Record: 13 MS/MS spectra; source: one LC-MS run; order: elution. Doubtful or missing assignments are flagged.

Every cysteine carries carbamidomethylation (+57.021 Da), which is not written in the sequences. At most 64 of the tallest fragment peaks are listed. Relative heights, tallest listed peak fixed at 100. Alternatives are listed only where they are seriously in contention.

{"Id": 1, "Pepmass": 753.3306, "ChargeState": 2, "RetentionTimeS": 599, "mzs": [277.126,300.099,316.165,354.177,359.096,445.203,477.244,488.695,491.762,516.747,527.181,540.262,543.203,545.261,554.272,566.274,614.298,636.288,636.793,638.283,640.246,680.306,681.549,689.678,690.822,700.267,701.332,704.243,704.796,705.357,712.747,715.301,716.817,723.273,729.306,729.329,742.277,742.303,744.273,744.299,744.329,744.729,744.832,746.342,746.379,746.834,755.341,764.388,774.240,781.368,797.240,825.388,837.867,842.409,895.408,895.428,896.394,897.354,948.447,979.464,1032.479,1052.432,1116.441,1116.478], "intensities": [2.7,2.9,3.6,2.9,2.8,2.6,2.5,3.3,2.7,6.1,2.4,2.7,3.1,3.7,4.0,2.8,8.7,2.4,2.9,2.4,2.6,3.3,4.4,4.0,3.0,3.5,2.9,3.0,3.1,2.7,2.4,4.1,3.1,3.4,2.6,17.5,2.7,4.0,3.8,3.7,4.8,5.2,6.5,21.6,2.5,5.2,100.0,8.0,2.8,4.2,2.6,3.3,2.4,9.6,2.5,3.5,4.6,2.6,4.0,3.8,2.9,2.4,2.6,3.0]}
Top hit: SEQEHMSISGSSAR (prob. 0.60)
Identified fragments:
y(8) 764.39
p-NH3++ 744.83
y(10)++ 516.75
p-H2O++ 744.33
y(3)-NH3 316.17
y(9) 895.43
y(12)-NH3++ 636.79
y(10) 1032.48
b(6) 742.28
y(8)-H2O 746.38
y(5) 477.24
y(12)-H2O++ 636.29

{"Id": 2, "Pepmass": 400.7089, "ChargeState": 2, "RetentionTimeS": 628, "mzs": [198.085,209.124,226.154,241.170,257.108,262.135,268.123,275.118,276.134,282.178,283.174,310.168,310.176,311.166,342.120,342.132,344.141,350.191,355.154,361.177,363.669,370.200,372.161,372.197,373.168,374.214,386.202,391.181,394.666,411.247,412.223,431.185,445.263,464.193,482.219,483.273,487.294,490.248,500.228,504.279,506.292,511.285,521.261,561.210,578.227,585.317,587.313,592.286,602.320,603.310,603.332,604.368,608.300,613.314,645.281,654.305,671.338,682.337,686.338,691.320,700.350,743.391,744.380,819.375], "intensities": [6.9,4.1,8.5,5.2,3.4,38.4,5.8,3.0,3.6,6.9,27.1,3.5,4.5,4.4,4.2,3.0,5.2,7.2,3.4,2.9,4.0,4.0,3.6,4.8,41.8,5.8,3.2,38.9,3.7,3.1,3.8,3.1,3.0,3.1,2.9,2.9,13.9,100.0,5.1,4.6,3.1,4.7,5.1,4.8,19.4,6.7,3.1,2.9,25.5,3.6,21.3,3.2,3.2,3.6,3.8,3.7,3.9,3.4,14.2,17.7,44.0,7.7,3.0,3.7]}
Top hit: GAS(-18.01)IVEDK (prob. 0.85)
Explained intensity: 51%
Identified fragments:
y(4) 490.25
y(3)-H2O 373.17
y(3) 391.18
y(2) 262.14
a(4) 283.17
y(5) 603.33
y(7) 743.39
internal-S(-18.01)IV 282.18
b(3) 198.09
y(5)-H2O 585.32
internal-VED 344.14
b(6)-H2O 521.26
y(7)++ 372.20
b(4) 311.17
b(7) 654.31

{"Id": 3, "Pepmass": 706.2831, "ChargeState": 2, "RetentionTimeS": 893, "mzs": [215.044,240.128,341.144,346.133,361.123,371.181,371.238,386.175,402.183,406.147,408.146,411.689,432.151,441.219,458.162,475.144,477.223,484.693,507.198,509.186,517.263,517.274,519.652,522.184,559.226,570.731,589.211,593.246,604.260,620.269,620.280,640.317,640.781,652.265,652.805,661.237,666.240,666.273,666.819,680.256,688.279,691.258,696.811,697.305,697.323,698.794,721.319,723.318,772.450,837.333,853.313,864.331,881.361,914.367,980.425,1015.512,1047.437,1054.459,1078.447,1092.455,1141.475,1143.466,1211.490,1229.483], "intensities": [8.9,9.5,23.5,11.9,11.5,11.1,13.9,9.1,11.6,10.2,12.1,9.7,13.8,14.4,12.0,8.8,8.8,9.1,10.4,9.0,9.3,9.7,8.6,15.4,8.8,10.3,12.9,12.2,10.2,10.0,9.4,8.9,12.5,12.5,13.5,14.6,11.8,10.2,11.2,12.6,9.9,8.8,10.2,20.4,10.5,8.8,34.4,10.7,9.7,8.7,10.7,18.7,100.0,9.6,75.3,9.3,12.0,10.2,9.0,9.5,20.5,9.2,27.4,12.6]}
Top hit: AEACVCTYN(-17.03)GQR (prob. 0.45); AEACVCTYNGQ(-17.03)R (prob. 0.25)
These differ only in where the modification sits.
Identified fragments (best match):
y(7) 881.36
y(8) 980.43
y(6) 721.32
y(10) 1211.49
y(7)-NH3 864.33
b(4) 432.15
y(9)++ 570.73
y(5) 620.28
b(6) 691.26

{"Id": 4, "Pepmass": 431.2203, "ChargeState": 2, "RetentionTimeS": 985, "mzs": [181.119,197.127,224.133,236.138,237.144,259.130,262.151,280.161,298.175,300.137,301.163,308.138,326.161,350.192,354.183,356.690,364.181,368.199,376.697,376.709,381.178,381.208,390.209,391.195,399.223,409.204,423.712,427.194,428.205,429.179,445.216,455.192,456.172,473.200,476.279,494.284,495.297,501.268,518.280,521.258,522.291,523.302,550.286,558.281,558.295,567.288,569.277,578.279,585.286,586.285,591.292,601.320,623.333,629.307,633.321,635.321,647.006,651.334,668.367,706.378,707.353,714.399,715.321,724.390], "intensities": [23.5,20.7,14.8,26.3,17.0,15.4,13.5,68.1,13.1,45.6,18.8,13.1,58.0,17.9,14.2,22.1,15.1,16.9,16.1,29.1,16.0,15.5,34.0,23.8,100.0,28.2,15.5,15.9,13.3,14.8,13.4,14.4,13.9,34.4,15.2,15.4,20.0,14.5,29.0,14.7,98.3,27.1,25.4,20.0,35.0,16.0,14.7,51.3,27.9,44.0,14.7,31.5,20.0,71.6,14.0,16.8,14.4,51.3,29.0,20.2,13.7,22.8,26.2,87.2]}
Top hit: M(+15.99)LT(-18.01)ELEK (prob. 0.35)
Identified fragments:
p-CH4SO++ 399.22
b(5)-CH4SO 522.29
b(6)-CH4SO 651.33
b(5) 586.29
a(5) 558.30
b(4) 473.20
y(5) 601.32
y(4) 518.28
b(4)-CH4SO 409.20
b(6) 715.32
y(6) 714.40
b(2)-CH4SO 197.13
y(5)++ 301.16
y(2)-NH3 259.13
b(4)-H2O 455.19

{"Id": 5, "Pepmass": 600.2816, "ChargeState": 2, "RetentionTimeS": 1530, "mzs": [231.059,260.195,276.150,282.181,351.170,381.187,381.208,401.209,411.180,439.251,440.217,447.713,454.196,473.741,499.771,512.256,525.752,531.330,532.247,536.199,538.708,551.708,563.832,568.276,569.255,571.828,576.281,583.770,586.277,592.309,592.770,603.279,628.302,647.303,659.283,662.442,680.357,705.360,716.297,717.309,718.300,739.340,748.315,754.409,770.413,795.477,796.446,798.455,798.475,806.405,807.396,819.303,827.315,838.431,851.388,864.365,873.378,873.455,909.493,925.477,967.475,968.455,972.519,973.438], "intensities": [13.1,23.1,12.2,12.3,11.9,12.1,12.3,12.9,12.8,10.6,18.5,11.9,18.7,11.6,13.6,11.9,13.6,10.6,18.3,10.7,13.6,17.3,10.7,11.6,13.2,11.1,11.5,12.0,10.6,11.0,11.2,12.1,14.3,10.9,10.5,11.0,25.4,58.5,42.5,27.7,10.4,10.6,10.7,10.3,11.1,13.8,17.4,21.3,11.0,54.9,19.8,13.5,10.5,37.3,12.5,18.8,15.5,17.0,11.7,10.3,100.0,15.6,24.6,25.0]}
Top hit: TMESALQYEK (prob. 0.65)
Identified fragments:
y(8) 967.48
y(7) 838.43
y(5) 680.36

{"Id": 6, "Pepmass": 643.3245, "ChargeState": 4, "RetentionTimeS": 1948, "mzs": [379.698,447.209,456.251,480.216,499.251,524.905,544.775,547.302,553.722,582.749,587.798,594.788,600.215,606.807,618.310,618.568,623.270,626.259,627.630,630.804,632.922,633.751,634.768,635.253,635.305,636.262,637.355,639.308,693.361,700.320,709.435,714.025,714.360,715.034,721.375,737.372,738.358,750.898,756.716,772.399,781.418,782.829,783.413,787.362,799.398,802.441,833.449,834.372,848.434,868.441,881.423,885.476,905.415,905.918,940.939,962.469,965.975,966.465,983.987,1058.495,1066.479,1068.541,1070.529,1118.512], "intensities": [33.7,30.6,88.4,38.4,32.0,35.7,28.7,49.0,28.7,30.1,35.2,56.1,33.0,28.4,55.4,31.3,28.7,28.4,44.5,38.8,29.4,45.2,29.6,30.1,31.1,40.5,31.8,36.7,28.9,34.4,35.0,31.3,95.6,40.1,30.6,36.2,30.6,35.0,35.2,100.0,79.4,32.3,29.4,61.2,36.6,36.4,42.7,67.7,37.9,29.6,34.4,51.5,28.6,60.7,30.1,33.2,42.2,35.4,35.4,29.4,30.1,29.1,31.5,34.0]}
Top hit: TSNKPLMIIHHLDECPHSQ(+0.98)ALK (prob. 0.75)
Identified fragments:
b(7) 772.40
y(7) 781.42
b(8) 885.48
y(5) 547.30
y(13)+++ 524.91
y(19)+++ 756.72
b(13)++ 750.90
y(18)++ 1070.53
y(18)+++ 714.03
b(8)-NH3 868.44

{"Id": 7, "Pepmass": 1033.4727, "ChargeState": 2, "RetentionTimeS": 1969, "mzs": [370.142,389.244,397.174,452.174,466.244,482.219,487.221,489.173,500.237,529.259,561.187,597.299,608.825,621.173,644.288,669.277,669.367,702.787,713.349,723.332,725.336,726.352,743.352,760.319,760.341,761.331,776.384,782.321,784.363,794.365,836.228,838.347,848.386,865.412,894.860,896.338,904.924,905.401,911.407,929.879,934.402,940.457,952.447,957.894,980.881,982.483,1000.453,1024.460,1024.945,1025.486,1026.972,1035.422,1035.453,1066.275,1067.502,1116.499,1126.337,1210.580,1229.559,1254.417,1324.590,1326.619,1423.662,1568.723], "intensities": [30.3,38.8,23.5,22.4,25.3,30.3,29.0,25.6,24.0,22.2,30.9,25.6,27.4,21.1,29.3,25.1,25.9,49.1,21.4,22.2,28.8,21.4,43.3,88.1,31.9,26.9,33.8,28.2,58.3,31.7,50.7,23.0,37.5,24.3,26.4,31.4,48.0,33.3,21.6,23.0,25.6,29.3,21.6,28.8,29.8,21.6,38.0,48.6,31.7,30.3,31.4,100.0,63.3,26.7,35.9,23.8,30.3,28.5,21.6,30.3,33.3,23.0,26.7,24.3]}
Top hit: EELQSGVDAANSAAQQ(+0.98)YQR (prob. 0.45); EELQSGVDAANSAAQ(+0.98)QYQR (prob. 0.40); EELQSGVDAANSAAQQYQ(+0.98)R (prob. 0.10); EELQSGVDAANSAAQQYQR(+0.98) (prob. 0.05)
These differ only in where the modification sits.
Identified fragments (best match):
p-H2O++ 1024.46
b(7) 743.35
b(10) 1000.45
y(7)-NH3 848.39
y(6) 794.37
p-NH3++ 1024.95
b(4)-H2O 482.22
b(6) 644.29
b(7)-H2O 725.34
y(3) 466.24
y(7) 865.41
b(4) 500.24
y(5) 723.33
b(9)-H2O 911.41
y(8) 952.45

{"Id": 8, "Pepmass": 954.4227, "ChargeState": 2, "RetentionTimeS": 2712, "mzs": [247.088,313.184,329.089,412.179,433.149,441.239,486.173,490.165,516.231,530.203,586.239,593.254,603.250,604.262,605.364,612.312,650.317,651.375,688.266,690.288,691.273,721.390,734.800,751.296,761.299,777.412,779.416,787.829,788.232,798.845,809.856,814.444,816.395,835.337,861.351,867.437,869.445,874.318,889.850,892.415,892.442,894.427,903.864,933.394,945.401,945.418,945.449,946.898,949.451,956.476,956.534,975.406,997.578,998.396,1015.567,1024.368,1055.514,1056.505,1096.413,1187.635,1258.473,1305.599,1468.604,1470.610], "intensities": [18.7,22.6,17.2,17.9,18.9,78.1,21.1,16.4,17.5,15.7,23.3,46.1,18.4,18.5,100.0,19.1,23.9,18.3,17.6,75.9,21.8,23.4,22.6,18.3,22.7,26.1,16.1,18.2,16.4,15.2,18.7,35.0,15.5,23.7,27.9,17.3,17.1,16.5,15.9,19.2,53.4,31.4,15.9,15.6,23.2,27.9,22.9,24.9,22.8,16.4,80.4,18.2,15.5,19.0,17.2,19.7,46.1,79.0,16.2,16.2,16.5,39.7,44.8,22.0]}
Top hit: LCNSQSYYN(+0.98)GDPFITK (prob. 0.75)
Identified fragments:
y(5) 605.36
b(6) 690.29
y(8) 892.44
y(9) 1055.51
y(11) 1305.60
p-H2O++ 945.42
y(7) 777.41
b(7)-H2O 835.34
b(8)-H2O 998.40
b(5) 603.25

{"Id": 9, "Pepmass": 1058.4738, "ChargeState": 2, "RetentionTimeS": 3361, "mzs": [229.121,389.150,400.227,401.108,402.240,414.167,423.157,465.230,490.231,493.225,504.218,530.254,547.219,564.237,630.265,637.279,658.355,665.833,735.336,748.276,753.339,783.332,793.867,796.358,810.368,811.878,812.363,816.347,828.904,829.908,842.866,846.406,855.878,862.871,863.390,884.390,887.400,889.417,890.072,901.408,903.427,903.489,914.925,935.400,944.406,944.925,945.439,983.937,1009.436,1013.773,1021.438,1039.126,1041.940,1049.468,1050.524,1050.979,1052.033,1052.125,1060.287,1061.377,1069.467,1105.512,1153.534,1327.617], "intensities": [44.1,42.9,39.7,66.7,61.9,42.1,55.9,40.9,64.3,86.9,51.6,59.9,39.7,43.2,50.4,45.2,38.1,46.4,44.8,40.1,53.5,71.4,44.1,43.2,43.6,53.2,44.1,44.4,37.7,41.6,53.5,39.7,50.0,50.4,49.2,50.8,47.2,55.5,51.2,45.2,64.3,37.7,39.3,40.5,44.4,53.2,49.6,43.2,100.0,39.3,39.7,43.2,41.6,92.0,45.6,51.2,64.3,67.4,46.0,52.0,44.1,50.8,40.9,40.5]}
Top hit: VEYTPYEEGLHSVDVTYD (prob. 0.55)
Identified fragments:
p-H2O++ 1049.47
b(4) 493.23
b(6) 753.34
y(10) 1105.51
y(15)++ 862.87
b(16)-H2O++ 901.41
b(6)-H2O 735.34
y(16)++ 944.41
b(2) 229.12
y(14)++ 812.36
b(14)++ 810.37
a(4) 465.23
y(8) 935.40

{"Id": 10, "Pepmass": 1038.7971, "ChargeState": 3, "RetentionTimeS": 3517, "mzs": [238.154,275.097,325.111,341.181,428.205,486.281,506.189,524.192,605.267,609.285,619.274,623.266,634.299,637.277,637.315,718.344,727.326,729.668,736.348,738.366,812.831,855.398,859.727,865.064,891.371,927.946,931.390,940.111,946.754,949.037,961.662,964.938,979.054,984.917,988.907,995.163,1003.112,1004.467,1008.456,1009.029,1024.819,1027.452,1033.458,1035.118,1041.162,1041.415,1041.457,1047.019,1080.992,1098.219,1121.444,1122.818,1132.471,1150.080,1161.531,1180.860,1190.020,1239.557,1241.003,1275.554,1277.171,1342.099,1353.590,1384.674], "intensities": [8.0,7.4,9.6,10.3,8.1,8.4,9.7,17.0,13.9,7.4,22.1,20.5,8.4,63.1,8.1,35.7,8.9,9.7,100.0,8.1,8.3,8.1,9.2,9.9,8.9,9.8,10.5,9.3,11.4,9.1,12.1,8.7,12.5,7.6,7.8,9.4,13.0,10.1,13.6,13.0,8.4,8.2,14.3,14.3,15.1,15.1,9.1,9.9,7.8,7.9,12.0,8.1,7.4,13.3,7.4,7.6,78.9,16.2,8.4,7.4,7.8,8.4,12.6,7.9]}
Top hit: YDGSTIVPGEQGAEYQHFIQQCTDDVR(+0.98) (prob. 0.50)
Identified fragments:
b(7) 736.35
y(20)++ 1190.02
b(6) 637.28
b(7)-H2O 718.34
b(6)-H2O 619.27
b(5) 524.19
y(21)++ 1239.56
b(5)-H2O 506.19
a(6) 609.29
y(19)-H2O++ 1132.47

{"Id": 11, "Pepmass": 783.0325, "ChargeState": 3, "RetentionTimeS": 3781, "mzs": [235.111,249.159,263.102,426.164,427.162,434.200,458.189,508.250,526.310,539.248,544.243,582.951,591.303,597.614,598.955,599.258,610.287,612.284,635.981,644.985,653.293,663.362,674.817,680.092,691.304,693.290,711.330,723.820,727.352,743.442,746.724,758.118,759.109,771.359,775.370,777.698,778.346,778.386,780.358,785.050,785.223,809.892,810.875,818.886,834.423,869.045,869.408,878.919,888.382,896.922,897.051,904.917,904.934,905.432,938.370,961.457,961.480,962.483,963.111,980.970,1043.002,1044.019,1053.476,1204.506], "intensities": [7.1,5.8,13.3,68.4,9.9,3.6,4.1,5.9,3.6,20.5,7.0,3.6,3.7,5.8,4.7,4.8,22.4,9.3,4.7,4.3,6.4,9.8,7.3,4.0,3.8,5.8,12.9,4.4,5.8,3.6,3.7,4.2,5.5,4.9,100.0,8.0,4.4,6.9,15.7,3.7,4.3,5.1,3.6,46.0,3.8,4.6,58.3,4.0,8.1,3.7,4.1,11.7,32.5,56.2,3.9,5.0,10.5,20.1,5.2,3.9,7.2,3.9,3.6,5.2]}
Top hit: DFYLATSPPDSFLDDHHLTR (prob. 0.90)
Explained intensity: 68%
Identified fragments:
y(13)++ 775.37
b(3) 426.16
y(15)++ 869.41
y(16)++ 13C 905.43
y(14)++ 818.89
y(16)++ 904.93
b(5) 610.29
b(4) 539.25
b(7)-H2O 780.36
b(2) 263.10
b(6) 711.33
y(17)++ 961.48
y(5) 663.36
y(10)-NH3++ 612.28
y(18)++ 1043.00
a(2) 235.11
y(6) 778.39
y(14)-H2O++ 809.89
y(4) 526.31

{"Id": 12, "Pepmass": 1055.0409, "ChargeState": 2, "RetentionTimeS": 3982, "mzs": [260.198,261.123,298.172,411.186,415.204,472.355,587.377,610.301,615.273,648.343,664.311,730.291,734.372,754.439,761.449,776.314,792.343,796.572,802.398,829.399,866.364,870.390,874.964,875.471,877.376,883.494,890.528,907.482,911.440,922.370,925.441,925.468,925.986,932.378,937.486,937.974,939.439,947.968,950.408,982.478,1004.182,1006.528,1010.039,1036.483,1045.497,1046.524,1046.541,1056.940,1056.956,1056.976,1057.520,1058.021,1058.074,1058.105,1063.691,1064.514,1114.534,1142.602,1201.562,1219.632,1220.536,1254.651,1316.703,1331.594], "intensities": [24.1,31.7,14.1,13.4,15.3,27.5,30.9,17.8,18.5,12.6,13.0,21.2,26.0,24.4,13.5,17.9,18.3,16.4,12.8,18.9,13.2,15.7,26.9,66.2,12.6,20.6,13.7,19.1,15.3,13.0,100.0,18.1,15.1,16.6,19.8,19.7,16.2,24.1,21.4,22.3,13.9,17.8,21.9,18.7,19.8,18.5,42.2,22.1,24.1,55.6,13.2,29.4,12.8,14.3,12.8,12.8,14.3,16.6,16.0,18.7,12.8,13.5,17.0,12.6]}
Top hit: PYTPISSDDDKGFVDLVIK (prob. 0.40)
Identified fragments:
b(17)++ 925.44
b(2) 261.12
y(5) 587.38
y(4) 472.36
y(2) 260.20
p-NH3++ 1046.52
y(18)++ 1006.53
y(8) 890.53

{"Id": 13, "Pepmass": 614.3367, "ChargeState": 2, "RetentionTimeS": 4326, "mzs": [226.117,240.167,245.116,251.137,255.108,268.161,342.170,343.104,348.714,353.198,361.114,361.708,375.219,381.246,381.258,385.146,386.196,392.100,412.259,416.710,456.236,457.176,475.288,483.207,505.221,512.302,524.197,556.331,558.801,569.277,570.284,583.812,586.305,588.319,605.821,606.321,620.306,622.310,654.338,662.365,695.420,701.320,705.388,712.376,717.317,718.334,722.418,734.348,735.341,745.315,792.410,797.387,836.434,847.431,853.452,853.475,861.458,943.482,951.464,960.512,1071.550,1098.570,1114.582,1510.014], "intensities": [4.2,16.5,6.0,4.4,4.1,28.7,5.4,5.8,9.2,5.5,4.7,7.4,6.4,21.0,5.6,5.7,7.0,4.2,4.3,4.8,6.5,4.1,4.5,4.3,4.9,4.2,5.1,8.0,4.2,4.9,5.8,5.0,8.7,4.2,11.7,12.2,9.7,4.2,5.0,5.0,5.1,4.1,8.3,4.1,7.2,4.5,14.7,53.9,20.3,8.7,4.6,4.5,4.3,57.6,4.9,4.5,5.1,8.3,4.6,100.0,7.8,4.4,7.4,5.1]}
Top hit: (+26.02)-IQLINNMLDK (prob. 0.65)
Identified fragments:
y(8) 960.51
y(7) 847.43
y(6) 734.35
b(2) 268.16
b(3) 381.25
a(2) 240.17
b(6) 722.42
p-NH3++ 13C 606.32
p-NH3++ 605.82
y(5) 620.31
b(6)-NH3 705.39
y(8)-NH3 943.48
y(9)-NH3 1071.55
y(6)-NH3 717.32
y(3) 375.22
y(2)-NH3 245.12
b(7) 853.45
b(2)-NH3 251.14
b(7)-NH3 836.43

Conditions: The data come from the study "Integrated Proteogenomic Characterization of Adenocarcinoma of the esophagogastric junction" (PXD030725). Sample organism: Homo sapiens. The sample: material: esophagogastric junction tissue. Enzymatic digestion was performed using trypsin. For these measurements the instrument was autoflex.